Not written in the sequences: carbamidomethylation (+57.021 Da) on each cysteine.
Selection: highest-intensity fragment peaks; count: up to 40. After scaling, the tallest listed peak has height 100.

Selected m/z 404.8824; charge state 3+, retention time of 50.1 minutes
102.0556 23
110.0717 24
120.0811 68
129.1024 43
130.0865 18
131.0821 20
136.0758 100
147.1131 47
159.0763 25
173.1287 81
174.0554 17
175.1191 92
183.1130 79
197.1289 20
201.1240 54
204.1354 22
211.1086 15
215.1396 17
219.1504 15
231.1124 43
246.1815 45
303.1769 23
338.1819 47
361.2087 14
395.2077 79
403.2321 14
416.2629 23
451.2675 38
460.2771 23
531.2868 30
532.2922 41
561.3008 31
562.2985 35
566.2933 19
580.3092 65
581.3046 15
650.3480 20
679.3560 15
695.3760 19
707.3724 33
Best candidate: SLSQHVEAVDK
Match confidence: long shot
Other contenders: none found
Peak annotations:
102.0556 23 immonium E
110.0717 24 immonium H
120.0811 68 none
129.1024 43 y1-H2O
130.0865 18 y1-NH3
131.0821 20 none
136.0758 100 none
147.1131 47 y1
159.0763 25 none
173.1287 81 a2
174.0554 17 none
175.1191 92 none
183.1130 79 b2-H2O
197.1289 20 none
201.1240 54 b2
204.1354 22 none
211.1086 15 none
215.1396 17 none
219.1504 15 none
231.1124 43 none
246.1815 45 none
303.1769 23 none
338.1819 47 none
361.2087 14 y3
395.2077 79 none
403.2321 14 none
416.2629 23 none
451.2675 38 none
460.2771 23 none
531.2868 30 none
532.2922 41 none
561.3008 31 none
562.2985 35 none
566.2933 19 none
580.3092 65 none
581.3046 15 none
650.3480 20 none
679.3560 15 none
695.3760 19 none
707.3724 33 none

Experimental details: Digestion of the proteins employed trypsin. The experiment used HCD for fragmentation.